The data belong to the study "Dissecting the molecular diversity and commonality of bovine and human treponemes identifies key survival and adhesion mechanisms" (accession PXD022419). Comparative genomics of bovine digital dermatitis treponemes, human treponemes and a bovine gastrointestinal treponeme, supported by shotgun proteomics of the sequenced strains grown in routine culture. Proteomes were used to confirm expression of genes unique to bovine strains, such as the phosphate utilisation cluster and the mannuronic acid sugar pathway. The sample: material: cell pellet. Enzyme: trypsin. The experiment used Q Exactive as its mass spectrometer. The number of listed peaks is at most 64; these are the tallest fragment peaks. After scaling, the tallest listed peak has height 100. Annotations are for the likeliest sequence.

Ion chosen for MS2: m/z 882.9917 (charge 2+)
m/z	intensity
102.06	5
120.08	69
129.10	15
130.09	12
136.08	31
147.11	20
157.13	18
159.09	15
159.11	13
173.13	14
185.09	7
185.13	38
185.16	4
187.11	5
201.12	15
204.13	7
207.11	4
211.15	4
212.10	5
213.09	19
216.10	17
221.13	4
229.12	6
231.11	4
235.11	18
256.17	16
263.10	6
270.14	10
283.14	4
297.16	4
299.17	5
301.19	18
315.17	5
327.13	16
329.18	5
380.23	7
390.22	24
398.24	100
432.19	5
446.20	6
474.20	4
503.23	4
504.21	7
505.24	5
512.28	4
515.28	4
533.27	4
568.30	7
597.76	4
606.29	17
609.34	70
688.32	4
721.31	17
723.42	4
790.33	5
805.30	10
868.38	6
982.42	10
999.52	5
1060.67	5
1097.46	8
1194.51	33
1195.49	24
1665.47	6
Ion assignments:
147.11	y1
204.13	y2
301.19	y3
398.24	y4
512.28	y5
609.34	y6
187.11	b2
515.28	b5
129.10	y1-18
130.09	y1-17
380.23	y4-18
270.14	b3-18
568.30	b6-18
159.11	a2
297.16	internal VTN-18
299.17	internal NLA
315.17	internal VTN
329.18	internal TNL
Best hit: SVTNLAVMNLIPNPPGK
Posterior probability: 99%
Modifications: none; Molecular formula: C78H133N21O23S; Calculated mass: 1763.9604 Da; Intensity explained: 36%; Cleavages seen: 8 of 16; Residues whose order the peaks leave open: S1-V2, T3-L5, A6-I11